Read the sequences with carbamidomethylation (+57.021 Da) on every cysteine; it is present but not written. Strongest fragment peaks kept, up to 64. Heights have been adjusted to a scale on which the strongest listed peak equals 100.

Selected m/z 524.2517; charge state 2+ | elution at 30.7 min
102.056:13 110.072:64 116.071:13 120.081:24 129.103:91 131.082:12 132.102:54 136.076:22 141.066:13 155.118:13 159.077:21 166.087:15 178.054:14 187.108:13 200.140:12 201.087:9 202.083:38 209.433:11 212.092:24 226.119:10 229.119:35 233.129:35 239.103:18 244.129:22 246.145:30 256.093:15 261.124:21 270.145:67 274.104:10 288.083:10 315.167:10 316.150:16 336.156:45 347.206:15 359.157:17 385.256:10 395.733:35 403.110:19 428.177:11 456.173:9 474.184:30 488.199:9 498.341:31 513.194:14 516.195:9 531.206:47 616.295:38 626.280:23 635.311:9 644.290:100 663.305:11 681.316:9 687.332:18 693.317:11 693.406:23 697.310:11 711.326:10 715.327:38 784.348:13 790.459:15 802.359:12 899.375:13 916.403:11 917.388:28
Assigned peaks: 132.102 is y1+; 246.145 is y2+; 244.129 is b2+; 359.157 is b3+; 474.184 is b4+; 531.206 is b5+; 644.290 is b6+; 715.327 is b7+; 802.359 is b8+; 916.403 is b9+; 229.119 is y2-NH3+; 315.167 is y3-H2O+; 316.150 is y3-NH3+; 226.119 is b2-H2O+; 456.173 is b4-H2O+; 513.194 is b5-H2O+; 626.280 is b6-H2O+; 697.310 is b7-H2O+; 784.348 is b8-H2O+; 899.375 is b9-NH3+; 616.295 is a6+; 687.332 is a7+; 288.083 is internal DDG; 403.110 is internal DDDG
Interpretation: KDDDGIASNL - 99%
Modified residues: none | Calculated mass: 1046.4880 Da | Precursor error: +0.8 ppm | Explained intensity: 41% | Bonds covered: 8 of 9 | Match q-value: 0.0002

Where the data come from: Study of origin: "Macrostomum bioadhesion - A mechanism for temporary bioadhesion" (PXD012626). The biological source of the sample is Macrostomum lignano. Proteolytic enzyme: Lys-N. Run on Q Exactive, fragmented with HCD.